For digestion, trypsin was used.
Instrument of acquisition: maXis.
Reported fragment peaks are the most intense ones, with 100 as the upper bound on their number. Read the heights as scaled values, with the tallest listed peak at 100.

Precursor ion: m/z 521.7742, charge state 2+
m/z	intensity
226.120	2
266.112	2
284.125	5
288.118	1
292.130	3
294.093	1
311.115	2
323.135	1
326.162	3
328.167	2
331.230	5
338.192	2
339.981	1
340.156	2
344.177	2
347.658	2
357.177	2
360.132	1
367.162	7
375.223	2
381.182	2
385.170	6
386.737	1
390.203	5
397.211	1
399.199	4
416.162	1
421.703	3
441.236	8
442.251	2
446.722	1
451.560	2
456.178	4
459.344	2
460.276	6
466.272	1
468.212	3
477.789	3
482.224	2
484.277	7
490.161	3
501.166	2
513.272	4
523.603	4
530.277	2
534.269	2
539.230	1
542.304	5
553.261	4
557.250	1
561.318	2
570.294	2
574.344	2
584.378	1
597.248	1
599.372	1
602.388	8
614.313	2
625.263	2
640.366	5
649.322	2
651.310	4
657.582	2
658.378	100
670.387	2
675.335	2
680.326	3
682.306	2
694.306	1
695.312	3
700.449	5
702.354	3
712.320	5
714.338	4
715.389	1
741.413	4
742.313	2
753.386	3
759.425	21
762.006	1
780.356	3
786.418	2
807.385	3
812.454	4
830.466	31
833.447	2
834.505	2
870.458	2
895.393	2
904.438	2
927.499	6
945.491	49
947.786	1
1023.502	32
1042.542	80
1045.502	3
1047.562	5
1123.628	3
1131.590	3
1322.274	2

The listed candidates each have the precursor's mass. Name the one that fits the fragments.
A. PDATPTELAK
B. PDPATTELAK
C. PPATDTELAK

A
Per candidate, the matched b and y ions number 11 for A, 8 for B and 6 for C.

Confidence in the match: confident
Peak assignments:
331.230,y3+ +LAK
460.276,y4+ +E
561.318,y5+ +T
658.378,y6+ +P
759.425,y7+ +T
830.466,y8+ +A
945.491,y9+ +D
284.125,b3+ +PDA
385.170,b4+ +T
482.224,b5+ +P
712.320,b7+ +TE
640.366,y6-H2O+
741.413,y7-H2O+
812.454,y8-H2O+
266.112,b3-H2O+
367.162,b4-H2O+
694.306,b7-H2O+
807.385,b8-H2O+
357.177,a4+
1042.542,prec+
288.118,int. DAT
441.236,int. PTEL